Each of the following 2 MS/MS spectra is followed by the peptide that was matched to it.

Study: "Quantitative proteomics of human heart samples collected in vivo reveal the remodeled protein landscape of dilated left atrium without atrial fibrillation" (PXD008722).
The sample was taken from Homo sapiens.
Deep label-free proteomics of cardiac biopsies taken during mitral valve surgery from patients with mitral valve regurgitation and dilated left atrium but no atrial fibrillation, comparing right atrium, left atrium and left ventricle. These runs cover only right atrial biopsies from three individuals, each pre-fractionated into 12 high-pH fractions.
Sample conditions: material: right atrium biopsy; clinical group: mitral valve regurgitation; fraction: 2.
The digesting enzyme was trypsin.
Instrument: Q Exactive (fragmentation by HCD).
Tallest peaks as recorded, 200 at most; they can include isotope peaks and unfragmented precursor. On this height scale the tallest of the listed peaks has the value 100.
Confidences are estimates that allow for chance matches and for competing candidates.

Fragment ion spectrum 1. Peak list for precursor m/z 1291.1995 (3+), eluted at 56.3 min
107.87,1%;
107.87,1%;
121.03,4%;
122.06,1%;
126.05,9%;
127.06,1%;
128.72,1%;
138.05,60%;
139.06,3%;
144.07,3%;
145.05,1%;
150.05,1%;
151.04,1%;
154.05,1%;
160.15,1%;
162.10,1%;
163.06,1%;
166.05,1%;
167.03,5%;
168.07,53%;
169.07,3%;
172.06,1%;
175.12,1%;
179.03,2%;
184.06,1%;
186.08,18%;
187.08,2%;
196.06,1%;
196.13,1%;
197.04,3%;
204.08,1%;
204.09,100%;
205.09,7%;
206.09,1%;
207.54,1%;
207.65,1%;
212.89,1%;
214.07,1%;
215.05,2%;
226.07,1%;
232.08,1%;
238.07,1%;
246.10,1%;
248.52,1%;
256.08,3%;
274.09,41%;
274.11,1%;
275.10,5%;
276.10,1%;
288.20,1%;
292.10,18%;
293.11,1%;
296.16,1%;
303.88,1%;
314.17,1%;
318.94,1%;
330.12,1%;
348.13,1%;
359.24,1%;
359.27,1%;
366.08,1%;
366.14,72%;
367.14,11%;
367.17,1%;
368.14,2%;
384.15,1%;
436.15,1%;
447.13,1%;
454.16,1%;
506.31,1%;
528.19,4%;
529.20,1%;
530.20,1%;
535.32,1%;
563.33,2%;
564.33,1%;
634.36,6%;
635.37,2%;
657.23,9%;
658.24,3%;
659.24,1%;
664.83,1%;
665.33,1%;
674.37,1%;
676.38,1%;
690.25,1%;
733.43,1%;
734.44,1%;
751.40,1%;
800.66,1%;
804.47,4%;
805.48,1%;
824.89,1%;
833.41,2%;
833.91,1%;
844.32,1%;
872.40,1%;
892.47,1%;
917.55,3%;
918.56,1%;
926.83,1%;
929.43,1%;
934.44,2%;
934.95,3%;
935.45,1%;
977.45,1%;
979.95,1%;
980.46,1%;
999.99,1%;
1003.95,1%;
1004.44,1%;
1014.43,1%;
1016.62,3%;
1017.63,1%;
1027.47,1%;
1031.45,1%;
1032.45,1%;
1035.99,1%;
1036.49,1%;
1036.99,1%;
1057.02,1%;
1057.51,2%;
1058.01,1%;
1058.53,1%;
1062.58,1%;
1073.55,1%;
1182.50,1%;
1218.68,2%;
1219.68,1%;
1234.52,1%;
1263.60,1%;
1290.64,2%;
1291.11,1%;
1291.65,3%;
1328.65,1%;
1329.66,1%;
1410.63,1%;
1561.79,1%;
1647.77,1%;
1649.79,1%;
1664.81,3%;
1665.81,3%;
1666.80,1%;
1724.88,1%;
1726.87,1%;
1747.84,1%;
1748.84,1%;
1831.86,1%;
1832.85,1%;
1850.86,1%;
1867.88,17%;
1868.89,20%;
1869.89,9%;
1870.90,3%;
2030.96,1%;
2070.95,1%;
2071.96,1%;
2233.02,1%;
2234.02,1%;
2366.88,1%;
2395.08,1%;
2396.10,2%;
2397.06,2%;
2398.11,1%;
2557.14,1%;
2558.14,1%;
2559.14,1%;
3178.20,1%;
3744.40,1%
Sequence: GC(+57.02)N(+2204.77)DSDVLAVAGFALR via the M+2 peak [good, 90%]
Source protein: Fetuin-B (FETUB, Q9UGM5); Order not shown by the fragments: G1-D4, S5-D6, G12-F13, A14-L15
Annotation: 204.09 HexNAc; 366.14 HexHexNAc; 138.05 HexNAc fragment; 168.07 HexNAc-2H2O; 274.09 NeuAc-H2O; 1868.89 Y1 13C; 292.10 NeuAc; 186.08 HexNAc-H2O; 1867.88 Y1; 367.14 HexHexNAc 13C; 1869.89 Y1 13C2; 657.23 HexHexNAcNeuAc; 205.09 HexNAc 13C; 634.36 y6; 275.10 NeuAc-H2O 13C; 528.19 Hex2HexNAc; 804.47 y8; 139.06 HexNAc fragment 13C; 169.07 HexNAc-2H2O 13C; 1665.81 Y0 13C; 934.95 Y1++ 13C; 1664.81 Y0; 144.07 HexNAc fragment; 1870.90 Y1 13C3; 917.55 y9; 1016.62 y10; 658.24 HexHexNAcNeuAc 13C; 563.33 y5; 635.37 y6 13C; 934.44 Y1++; 2396.10 Y4 13C; 1218.68 y12; 187.08 HexNAc-H2O 13C; 368.14 HexHexNAc 13C2; 733.43 y7; 918.56 y9 13C; 175.12 y1; 293.11 NeuAc 13C; 935.45 Y1++ 13C2; 805.48 y8 13C; 2070.95 Y2; 2395.08 Y4; 529.20 Hex2HexNAc 13C; 359.24 y3; 2071.96 Y2 13C; 1219.68 y12 13C; 1666.80 Y0 13C2; 1017.63 y10 13C; 734.44 y7 13C; 206.09 HexNAc 13C2; 659.24 HexHexNAcNeuAc 13C2; 530.20 Hex2HexNAc 13C2; 564.33 y5 13C; 276.10 NeuAc-H2O 13C2

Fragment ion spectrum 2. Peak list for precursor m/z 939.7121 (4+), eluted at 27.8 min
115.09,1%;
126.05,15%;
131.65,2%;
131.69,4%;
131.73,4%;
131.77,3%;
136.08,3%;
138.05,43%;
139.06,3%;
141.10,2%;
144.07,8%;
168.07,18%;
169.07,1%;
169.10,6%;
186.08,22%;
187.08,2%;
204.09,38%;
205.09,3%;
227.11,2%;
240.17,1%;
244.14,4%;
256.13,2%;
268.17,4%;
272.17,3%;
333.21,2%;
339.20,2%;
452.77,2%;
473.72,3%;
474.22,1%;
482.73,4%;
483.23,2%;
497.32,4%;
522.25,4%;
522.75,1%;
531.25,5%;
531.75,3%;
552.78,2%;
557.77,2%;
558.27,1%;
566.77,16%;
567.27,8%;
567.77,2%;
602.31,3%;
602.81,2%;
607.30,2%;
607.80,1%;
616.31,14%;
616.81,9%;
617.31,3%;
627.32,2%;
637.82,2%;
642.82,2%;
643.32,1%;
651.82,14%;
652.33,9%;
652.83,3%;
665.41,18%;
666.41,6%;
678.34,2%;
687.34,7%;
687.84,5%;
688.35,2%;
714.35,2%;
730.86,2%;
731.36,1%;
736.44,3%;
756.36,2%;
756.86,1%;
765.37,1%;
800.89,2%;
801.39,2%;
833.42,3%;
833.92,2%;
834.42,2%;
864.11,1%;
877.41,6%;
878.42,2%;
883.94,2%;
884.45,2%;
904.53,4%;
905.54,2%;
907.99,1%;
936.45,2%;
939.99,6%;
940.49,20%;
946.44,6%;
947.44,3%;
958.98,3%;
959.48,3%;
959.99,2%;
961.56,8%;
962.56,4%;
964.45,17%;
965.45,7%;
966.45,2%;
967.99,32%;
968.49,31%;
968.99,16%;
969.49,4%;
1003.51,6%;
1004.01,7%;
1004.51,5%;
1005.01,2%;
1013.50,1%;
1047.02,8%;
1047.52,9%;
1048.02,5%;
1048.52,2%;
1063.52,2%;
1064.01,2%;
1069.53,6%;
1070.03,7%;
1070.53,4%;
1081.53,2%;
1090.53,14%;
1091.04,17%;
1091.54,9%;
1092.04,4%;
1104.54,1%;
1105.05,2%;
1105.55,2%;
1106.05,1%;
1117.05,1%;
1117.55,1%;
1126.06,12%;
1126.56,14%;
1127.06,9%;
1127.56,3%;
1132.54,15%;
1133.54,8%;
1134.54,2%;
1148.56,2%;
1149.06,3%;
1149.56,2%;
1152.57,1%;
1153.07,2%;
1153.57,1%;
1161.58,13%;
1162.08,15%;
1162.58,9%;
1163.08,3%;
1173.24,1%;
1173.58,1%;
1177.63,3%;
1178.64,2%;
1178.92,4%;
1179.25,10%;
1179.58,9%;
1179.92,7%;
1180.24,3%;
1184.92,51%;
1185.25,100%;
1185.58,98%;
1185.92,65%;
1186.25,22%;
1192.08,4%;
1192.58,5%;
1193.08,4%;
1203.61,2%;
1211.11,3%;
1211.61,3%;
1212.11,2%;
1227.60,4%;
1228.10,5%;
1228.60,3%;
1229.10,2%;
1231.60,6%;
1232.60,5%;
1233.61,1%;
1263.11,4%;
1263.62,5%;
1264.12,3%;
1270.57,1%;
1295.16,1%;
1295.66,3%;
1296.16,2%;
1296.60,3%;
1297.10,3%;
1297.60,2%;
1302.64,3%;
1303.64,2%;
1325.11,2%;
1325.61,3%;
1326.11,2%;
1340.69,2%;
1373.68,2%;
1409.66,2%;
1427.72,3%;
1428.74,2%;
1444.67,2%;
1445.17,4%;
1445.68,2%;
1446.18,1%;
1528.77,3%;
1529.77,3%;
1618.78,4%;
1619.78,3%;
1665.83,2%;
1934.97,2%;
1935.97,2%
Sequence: SRPQASSYSPAVAASSAPATHTSYSEGPAAPAPKPR with O-linked sugar of composition HexNAc1 (+203.079 Da) (unlocalised) [good, 90%]
Annotation: 1185.25 Y0+++ 13C; 1185.58 Y0+++ 13C2; 1185.92 Y0+++ 13C3; 1184.92 Y0+++; 138.05 HexNAc fragment; 204.09 HexNAc; 967.99 y19++; 968.49 y19++ 13C; 186.08 HexNAc-H2O; 168.07 HexNAc-2H2O; 665.41 y6; 964.45 b9; 1091.04 y22++ 13C; 566.77 b11++; 968.99 y19++ 13C2; 1132.54 b11; 1162.08 y24++ 13C; 1090.53 y22++; 616.31 b12++; 651.82 b13++; 1126.56 y23++ 13C; 1161.58 y24++; 1126.06 y23++; 1047.52 y21++ 13C; 1162.58 y24++ 13C2; 1091.54 y22++ 13C2; 652.33 b13++ 13C; 616.81 b12++ 13C; 1127.06 y23++ 13C2; 1047.02 y21++; 961.56 y10; 144.07 HexNAc fragment; 1133.54 b11 13C; 567.27 b11++ 13C; 1004.01 y20++ 13C; 965.45 b9 13C; 687.34 b14++; 1003.51 y20++; 877.41 b8; 1231.60 b12; 666.41 y6 13C; 946.44 b9-H2O; 169.10 int. PA; 531.25 b10++; 1048.02 y21++ 13C2; 687.84 b14++ 13C; 1232.60 b12 13C; 1004.51 y20++ 13C2; 904.53 y9; 969.49 y19++ 13C3; 482.73 b9++; 1618.78 b17; 497.32 y4; 244.14 b2; 1445.17 b30++ 13C; 268.17 int. PAV; 962.56 y10 13C; 1092.04 y22++ 13C3; 522.25 b10-H2O++; 1211.61 y25++ 13C; 1297.10 b26++ 13C; 1528.77 y15; 1619.78 b17 13C; 1325.61 b27++ 13C; 139.06 HexNAc fragment 13C; 736.44 y7; 1163.08 y24++ 13C3; 136.08 imm Y; 1127.56 y23++ 13C3; 531.75 b10++ 13C; 652.83 b13++ 13C2; 473.72 b9-H2O++; 959.48 y19-H2O++ 13C; 1427.72 y14; 833.42 y16++; 1211.11 y25++; 272.17 y2; 1295.66 y27++ 13C; 205.09 HexNAc 13C; 1177.63 y12; 947.44 b9-H2O 13C; 1296.60 b26++; 1302.64 b13; 1529.77 y15 13C; 958.98 y19-H2O++; 617.31 b12++ 13C2; 1445.68 b30++ 13C2; 1134.54 b11 13C2; 833.92 y16++ 13C; 884.45 y17++ 13C; 607.30 b12-H2O++; 883.94 y17++; 1325.11 b27++; 339.20 int. PAVA; 878.42 b8 13C; 1326.11 b27++ 13C2; 567.77 b11++ 13C2; 557.77 b11-H2O++; 227.11 b2-NH3; 333.21 y6++; 714.35 b7; 642.82 b13-H2O++; 1297.60 b26++ 13C2; 1212.11 y25++ 13C2; 141.10 int. PA-CO; 1444.67 b30++; 1428.74 y14 13C; 905.54 y9 13C; 1935.97 y19 13C; 256.13 int. SPA; 483.23 b9++ 13C; 452.77 y9++; 800.89 b17-H2O++; 730.86 b15++; 1296.16 y27++ 13C2; 1153.07 y24-H2O++ 13C; 627.32 b6; 1048.52 y21++ 13C3; 1063.52 b22++; 1934.97 y19; 1178.64 y12 13C; 966.45 b9 13C2; 1373.68 b14; 688.35 b14++ 13C2; 936.45 a9; 1303.64 b13 13C; 1081.53 y22-H2O++; 187.08 HexNAc-H2O 13C; 678.34 b14-H2O++; 1665.83 y16; 801.39 b17-H2O++ 13C; 834.42 y16++ 13C2; 1203.61 a12; 1340.69 y13; 1064.01 b22++ 13C; 959.99 y19-H2O++ 13C2; 1005.01 y20++ 13C3; 1446.18 b30++ 13C3; 1104.54 a11; 474.22 b9-H2O++ 13C; 607.80 b12-H2O++ 13C; 522.75 b10-H2O++ 13C; 1117.55 y23-H2O++ 13C; 643.32 b13-H2O++ 13C; 1295.16 y27++; 1152.57 y24-H2O++; 731.36 b15++ 13C; 1117.05 y23-H2O++; 558.27 b11-H2O++ 13C; 1153.57 y24-H2O++ 13C2; 765.37 b16-H2O++; 169.07 HexNAc-2H2O 13C; 1233.61 b12 13C2